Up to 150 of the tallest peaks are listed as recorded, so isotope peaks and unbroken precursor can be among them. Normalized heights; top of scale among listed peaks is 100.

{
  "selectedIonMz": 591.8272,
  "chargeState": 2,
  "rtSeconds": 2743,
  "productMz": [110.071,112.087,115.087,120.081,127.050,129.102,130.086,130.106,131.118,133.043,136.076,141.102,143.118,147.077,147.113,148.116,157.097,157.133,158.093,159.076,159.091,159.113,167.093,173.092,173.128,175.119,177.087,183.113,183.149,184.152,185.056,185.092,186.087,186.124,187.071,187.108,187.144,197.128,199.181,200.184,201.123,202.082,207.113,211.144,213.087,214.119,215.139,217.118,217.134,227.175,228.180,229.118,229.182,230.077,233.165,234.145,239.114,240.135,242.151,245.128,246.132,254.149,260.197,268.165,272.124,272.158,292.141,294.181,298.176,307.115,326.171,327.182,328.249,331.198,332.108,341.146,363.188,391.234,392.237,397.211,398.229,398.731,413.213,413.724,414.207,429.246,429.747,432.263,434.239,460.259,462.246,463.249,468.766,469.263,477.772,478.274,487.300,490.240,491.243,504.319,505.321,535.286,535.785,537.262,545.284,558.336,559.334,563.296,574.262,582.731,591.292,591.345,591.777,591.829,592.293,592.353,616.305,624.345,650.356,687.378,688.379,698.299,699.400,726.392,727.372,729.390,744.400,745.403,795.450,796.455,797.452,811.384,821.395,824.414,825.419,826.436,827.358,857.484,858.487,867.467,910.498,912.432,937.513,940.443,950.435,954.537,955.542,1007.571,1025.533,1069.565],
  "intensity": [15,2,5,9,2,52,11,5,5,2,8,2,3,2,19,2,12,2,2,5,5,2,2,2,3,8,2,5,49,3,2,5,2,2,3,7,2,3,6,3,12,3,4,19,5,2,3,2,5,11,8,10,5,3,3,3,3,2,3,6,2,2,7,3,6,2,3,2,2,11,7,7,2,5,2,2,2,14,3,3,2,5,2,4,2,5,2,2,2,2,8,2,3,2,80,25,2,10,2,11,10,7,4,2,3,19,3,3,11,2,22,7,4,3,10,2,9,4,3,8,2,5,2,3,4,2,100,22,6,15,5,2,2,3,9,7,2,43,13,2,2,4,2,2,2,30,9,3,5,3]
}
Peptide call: LDPLGEARPSK (99%)
Formula: C51H87N15O17; Monoisotopic mass: 1181.6404 Da; Cleavages seen: 10 of 10; Protein: Sodium/potassium/calcium exchanger 1 (SLC24A1, Q28139); Protein positions: 673-683; Observed mass: 1181.640 Da
Assigned peaks:
- R-NH3 immonium, 112.087
- y1-H2O, 129.102
- y1-NH3, 130.086
- y1-H2O iso1, 130.106
- y1, 147.113
- y1 iso1, 148.116
- internal PS-CO, 157.097
- internal GE-CO, 159.076
- internal PL-CO, 183.149
- internal PL-CO iso1, 184.152
- internal PS, 185.092
- internal GE, 187.071
- a2, 201.123
- internal PL, 211.144
- internal DP, 213.087
- y2-NH3, 217.118
- b2, 229.118
- y2, 234.145
- internal PLG, 268.165
- a3, 298.176
- b3, 326.171
- y3, 331.198
- internal PLGE, 397.211
- internal GEAR, 414.207
- y8++, 429.246
- y8++ iso1, 429.747
- y9-H2O++, 468.766
- y9-H2O++ iso1, 469.263
- y9++, 477.772
- y9++ iso1, 478.274
- y4, 487.300
- y10++, 535.286
- y10++ iso1, 535.785
- y5, 558.336
- y5 iso1, 559.334
- precursor++, 591.829
- internal PLGEAR, 624.345
- y6, 687.378
- y6 iso1, 688.379
- y7-H2O, 726.392
- y7-NH3, 727.372
- y7, 744.400
- y7 iso1, 745.403
- y8, 857.484
- y8 iso1, 858.487
- y9-NH3, 937.513
- y9, 954.537
- y9 iso1, 955.542
- y10, 1069.565

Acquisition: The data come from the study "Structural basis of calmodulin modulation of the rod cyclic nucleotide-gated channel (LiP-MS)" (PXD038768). The biological source of the sample is Bos taurus. Conditions of this sample: material: rod outer segment membranes. Peptides were produced with trypsin as the protease. Peptides were fragmented with HCD and the spectra were recorded on Orbitrap Exploris 480.